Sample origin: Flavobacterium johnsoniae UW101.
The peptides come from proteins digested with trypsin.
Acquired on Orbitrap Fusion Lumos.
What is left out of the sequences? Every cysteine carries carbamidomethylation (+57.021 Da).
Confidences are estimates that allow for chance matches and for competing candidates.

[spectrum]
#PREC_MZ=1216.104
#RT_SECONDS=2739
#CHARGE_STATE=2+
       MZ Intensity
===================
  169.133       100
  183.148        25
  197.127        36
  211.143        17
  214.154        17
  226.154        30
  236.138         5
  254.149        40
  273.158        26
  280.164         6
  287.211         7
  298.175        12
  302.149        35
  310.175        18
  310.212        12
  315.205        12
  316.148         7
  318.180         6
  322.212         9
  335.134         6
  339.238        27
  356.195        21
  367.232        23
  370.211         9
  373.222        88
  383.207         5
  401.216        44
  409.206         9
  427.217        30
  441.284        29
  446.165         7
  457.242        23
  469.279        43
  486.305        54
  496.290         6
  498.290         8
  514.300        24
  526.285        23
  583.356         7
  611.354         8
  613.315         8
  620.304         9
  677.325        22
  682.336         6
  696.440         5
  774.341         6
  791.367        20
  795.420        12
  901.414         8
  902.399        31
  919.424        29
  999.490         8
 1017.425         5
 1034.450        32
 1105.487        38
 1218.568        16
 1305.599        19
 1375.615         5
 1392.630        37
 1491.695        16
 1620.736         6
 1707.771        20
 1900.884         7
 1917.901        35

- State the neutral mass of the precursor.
  Take the m/z, subtract 1.00728, multiply what remains by 2, and you get 2430.193 Da.

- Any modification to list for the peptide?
  No.

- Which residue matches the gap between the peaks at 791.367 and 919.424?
  Gap: 128.057 | Match: glutamine (Q) | Residue mass: 128.059

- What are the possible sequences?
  {"FGPVLPISEVSSLADQNGYFYK": 0.99}

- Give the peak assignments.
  {"y2": 310.175, "y3": 457.242, "y4": 620.304, "y5": 677.325, "y6": 791.367, "y7": 919.424, "y8": 1034.450, "y9": 1105.487, "y10": 1218.568, "y11": 1305.599, "y12": 1392.630, "y13": 1491.695, "y14": 1620.736, "y15": 1707.771, "y17": 1917.901, "b3": 302.149, "b4": 401.216, "b5": 514.300, "b6": 611.354, "y6-NH3": 774.341, "y7-NH3": 902.399, "y8-NH3": 1017.425, "y12-NH3": 1375.615, "y17-NH3": 1900.884, "b4-H2O": 383.207, "b5-H2O": 496.290, "a4": 373.222, "a5": 486.305, "a6": 583.356, "GPV internal": 254.149, "PIS-H2O internal": 280.164, "PIS internal": 298.175, "PVL internal": 310.212, "SEV internal": 316.148, "NGY internal": 335.134, "GPVL internal": 367.232, "PISE internal": 427.217, "PISEV internal": 526.285, "PISEVS internal": 613.315}

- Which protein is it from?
  YdjC family protein (Fjoh_0046, A5FNZ1), residues 105 to 126.

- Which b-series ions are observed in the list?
  b3, b4, b5 and b6.